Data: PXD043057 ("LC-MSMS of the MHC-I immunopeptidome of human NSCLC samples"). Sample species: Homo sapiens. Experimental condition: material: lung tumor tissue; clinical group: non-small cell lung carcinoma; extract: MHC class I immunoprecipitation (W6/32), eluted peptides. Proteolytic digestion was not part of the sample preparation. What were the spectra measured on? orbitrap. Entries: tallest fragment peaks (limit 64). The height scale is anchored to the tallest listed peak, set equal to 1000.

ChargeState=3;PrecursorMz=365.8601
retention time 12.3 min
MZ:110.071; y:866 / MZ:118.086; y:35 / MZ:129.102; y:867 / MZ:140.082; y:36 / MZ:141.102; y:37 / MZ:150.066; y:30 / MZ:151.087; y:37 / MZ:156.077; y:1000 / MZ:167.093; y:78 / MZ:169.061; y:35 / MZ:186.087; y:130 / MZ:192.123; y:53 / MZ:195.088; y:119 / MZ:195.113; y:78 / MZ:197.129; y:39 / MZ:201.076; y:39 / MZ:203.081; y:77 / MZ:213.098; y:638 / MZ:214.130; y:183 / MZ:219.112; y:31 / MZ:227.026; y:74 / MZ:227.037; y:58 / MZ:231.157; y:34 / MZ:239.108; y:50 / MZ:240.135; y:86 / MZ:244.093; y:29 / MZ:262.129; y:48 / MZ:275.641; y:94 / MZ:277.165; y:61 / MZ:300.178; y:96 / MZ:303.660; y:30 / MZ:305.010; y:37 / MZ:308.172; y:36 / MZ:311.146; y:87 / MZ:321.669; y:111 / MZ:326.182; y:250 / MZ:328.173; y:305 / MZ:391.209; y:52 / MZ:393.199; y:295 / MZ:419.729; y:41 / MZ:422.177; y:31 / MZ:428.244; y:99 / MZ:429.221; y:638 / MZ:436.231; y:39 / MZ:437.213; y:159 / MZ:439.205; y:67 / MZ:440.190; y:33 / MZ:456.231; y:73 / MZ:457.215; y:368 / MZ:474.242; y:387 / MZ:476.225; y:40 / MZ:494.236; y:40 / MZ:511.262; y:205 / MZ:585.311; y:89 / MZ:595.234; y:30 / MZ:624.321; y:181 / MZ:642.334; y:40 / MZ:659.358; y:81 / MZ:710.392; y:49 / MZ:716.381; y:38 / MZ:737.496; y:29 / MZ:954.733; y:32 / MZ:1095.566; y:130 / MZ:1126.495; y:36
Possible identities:
* GRNEKGQLGH | high, 99%
Modified residues: none
Bond coverage: 8 of 9
Protein match: Protein RCC2 (RCC2, Q9P258)
Residues: 175-184
Protein's organism: Homo sapiens
Precursor neutral mass: 1094.558 Da
Stretches of unproven order: G1-R2
What each peak is:
MZ:110.071; y:866; annotation:imm. H / MZ:118.086; y:35; annotation:? / MZ:129.102; y:867; annotation:? / MZ:140.082; y:36; annotation:? / MZ:141.102; y:37; annotation:? / MZ:150.066; y:30; annotation:? / MZ:151.087; y:37; annotation:? / MZ:156.077; y:1000; annotation:y1 / MZ:167.093; y:78; annotation:? / MZ:169.061; y:35; annotation:? / MZ:186.087; y:130; annotation:int GQ / MZ:192.123; y:53; annotation:? / MZ:195.088; y:119; annotation:y2-H2O / MZ:195.113; y:78; annotation:? / MZ:197.129; y:39; annotation:? / MZ:201.076; y:39; annotation:? / MZ:203.081; y:77; annotation:? / MZ:213.098; y:638; annotation:y2 / MZ:214.130; y:183; annotation:b2 / MZ:219.112; y:31; annotation:y4-NH3(2+) / MZ:227.026; y:74; annotation:? / MZ:227.037; y:58; annotation:? / MZ:231.157; y:34; annotation:? / MZ:239.108; y:50; annotation:? / MZ:240.135; y:86; annotation:? / MZ:244.093; y:29; annotation:int NE / MZ:262.129; y:48; annotation:? / MZ:275.641; y:94; annotation:? / MZ:277.165; y:61; annotation:? / MZ:300.178; y:96; annotation:a3 / MZ:303.660; y:30; annotation:? / MZ:305.010; y:37; annotation:? / MZ:308.172; y:36; annotation:y3-H2O / MZ:311.146; y:87; annotation:b3-NH3 / MZ:321.669; y:111; annotation:b6(2+) / MZ:326.182; y:250; annotation:y3 / MZ:328.173; y:305; annotation:b3 / MZ:391.209; y:52; annotation:? / MZ:393.199; y:295; annotation:? / MZ:419.729; y:41; annotation:? / MZ:422.177; y:31; annotation:? / MZ:428.244; y:99; annotation:? / MZ:429.221; y:638; annotation:a4 / MZ:436.231; y:39; annotation:y4-H2O / MZ:437.213; y:159; annotation:y4-NH3 / MZ:439.205; y:67; annotation:b4-H2O / MZ:440.190; y:33; annotation:b4-NH3 / MZ:456.231; y:73; annotation:? / MZ:457.215; y:368; annotation:b4 / MZ:474.242; y:387; annotation:? / MZ:476.225; y:40; annotation:? / MZ:494.236; y:40; annotation:y5-NH3 / MZ:511.262; y:205; annotation:y5 / MZ:585.311; y:89; annotation:b5 / MZ:595.234; y:30; annotation:? / MZ:624.321; y:181; annotation:b6-H2O / MZ:642.334; y:40; annotation:b6 / MZ:659.358; y:81; annotation:? / MZ:710.392; y:49; annotation:? / MZ:716.381; y:38; annotation:? / MZ:737.496; y:29; annotation:? / MZ:954.733; y:32; annotation:? / MZ:1095.566; y:130; annotation:p / MZ:1126.495; y:36; annotation:?